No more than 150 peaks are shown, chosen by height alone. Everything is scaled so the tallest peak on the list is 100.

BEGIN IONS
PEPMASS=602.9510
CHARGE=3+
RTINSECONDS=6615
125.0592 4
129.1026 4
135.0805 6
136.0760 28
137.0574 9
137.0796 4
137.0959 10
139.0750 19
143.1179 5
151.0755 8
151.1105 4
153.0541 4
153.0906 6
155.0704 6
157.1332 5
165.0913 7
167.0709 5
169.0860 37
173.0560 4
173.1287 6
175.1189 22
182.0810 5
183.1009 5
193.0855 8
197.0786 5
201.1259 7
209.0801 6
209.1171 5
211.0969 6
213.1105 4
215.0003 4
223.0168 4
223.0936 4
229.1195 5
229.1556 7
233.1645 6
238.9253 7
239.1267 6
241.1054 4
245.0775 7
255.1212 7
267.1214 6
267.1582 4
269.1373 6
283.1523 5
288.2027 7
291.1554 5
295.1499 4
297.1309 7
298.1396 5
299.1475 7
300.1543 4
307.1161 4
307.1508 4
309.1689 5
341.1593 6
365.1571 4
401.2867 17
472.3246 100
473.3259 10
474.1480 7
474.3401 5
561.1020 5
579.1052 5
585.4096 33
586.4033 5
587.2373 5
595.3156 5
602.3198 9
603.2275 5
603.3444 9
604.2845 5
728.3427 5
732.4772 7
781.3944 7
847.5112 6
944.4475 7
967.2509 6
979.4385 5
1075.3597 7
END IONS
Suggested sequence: DGDGEIDEEDFIAILR
ID confidence: 99%
Formula: C77H119N19O31
Precursor mass error: -0.4 ppm
Intensity explained: 34%
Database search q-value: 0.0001
Source protein: Caltractin (CAL, Q24956)
Position in protein: 155-170
Species: Giardia intestinalis
Observed mass: 1805.831 Da
Annotation: 175.1189: y1; 288.2027: y2; 401.2867: y3; 472.3246: y4; 585.4096: y5; 732.4772: y6; 847.5112: y7; 173.0560: b2; 474.1480: b5; 587.2373: b6; 1075.3597: b10; 300.1543: int. GEI; 473.3259: y4 isotope

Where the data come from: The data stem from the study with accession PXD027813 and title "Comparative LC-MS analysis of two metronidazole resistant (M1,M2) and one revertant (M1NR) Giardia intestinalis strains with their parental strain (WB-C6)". Sample organism: Giardia lamblia ATCC 50803. Conditions of this sample: material: trophozoite cells; medium: TYI-S-33; strain: WB-C6; genotype: parental, metronidazole sensitive. Cleavage enzyme: trypsin. Run on Q Exactive Plus, fragmented with HCD.